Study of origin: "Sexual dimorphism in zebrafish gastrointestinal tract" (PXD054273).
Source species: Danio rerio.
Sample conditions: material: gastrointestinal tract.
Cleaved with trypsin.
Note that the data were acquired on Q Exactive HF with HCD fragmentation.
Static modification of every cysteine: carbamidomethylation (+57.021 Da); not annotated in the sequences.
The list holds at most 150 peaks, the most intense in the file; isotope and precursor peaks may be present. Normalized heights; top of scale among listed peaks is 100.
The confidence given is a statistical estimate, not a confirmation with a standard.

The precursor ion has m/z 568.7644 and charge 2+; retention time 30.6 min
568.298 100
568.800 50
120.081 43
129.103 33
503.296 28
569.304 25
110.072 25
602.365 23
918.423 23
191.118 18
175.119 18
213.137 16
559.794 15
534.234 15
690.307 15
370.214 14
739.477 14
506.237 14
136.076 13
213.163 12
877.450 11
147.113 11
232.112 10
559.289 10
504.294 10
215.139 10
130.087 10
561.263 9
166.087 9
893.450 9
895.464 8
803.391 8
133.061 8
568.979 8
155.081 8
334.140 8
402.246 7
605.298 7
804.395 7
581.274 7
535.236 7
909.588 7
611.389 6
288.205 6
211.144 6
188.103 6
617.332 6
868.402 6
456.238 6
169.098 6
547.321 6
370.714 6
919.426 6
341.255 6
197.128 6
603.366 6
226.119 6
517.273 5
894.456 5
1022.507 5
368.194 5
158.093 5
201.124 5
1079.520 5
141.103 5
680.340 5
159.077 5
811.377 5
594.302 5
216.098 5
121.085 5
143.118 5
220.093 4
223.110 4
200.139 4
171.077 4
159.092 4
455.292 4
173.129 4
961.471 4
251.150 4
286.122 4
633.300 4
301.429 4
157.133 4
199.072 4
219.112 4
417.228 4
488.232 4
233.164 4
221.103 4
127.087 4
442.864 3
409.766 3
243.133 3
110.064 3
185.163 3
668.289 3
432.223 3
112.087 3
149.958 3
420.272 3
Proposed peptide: AFDLEEEGAR
ID confidence: firm, 99%
PTMs: none | Formula: C48H73N13O19 | Precursor error: -0.3 ppm | Protein: Chaperone Ric-8B (ric8b, Q6DRJ9) | Species: Danio rerio | Peptide ends: one end was not made by the enzyme
Labelled peaks:
Imm-R-NH3	112.087
Imm-F	120.081
Imm-F isotope	121.085
y1-NH3	158.093
y1	175.119
a2	191.118
b2	219.112
b3	334.140
y4	432.223
y5	561.263
y6	690.307
y7	803.391
y7 isotope	804.395
y8	918.423
y8 isotope	919.426